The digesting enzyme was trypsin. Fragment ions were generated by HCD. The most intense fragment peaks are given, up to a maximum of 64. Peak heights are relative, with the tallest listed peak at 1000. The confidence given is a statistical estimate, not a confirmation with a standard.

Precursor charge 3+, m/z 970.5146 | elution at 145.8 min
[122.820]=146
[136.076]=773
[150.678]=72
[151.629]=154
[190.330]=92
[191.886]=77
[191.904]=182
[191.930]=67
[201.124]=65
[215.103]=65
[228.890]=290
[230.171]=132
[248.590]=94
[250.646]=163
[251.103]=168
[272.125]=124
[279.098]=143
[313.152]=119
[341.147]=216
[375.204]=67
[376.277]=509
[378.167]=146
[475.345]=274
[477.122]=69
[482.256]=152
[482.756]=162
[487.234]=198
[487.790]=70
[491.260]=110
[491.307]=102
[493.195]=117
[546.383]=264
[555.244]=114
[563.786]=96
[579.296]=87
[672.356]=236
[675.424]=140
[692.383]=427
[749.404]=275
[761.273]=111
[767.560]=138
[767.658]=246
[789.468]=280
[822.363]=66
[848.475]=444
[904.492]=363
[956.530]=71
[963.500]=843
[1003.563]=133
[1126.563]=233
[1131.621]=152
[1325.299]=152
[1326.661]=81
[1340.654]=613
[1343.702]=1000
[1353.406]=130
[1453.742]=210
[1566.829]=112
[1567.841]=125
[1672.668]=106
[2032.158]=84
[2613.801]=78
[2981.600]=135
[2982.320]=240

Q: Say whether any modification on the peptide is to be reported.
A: Yes. Present: a TMT 6/10/11-plex tag on the N-terminus and a TMT 6/10/11-plex tag on K23.

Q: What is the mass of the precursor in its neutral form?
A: A neutral mass of 2908.522 Da follows from (m/z − 1.00728) × 3.

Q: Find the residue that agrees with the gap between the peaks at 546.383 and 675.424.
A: The gap is 129.041, which matches glutamate (E), residue mass 129.043.

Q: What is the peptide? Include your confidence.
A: [+229.1629]-EYGIGVDYVDLLPDGAVDNEAVK[+229.1629]
Confidence in the match: near certain

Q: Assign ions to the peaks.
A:
* 136.076 = Y immonium
* 215.103 = int(VD)
* 230.171 = tag ion
* 251.103 = int(DY-CO)
* 272.125 = int(GVD)
* 279.098 = int(DY)
* 341.147 = int(PDGA)
* 376.277 = y_1
* 378.167 = int(VDY)
* 475.345 = y_2
* 493.195 = int(DYVD)
* 546.383 = y_3
* 555.244 = int(PDGAVD)
* 579.296 = b_3
* 672.356 = y_11 2+
* 675.424 = y_4
* 692.383 = b_4
* 749.404 = b_5
* 789.468 = y_5
* 848.475 = b_6
* 904.492 = y_6
* 963.500 = b_7
* 1003.563 = y_7
* 1126.563 = b_8
* 1131.621 = y_9
* 1340.654 = b_10
* 1343.702 = y_11
* 1453.742 = b_11
* 1566.829 = b_12
* 1567.841 = b_12 M+1

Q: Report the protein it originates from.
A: Aluminum resistance protein (CYJ91_00980, A0AAP8LWK9), residues 137 to 159; number of other genes with the same peptide: 3.

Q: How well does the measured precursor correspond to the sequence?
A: The calculated m/z is 970.5110, so the error is +3.7 ppm.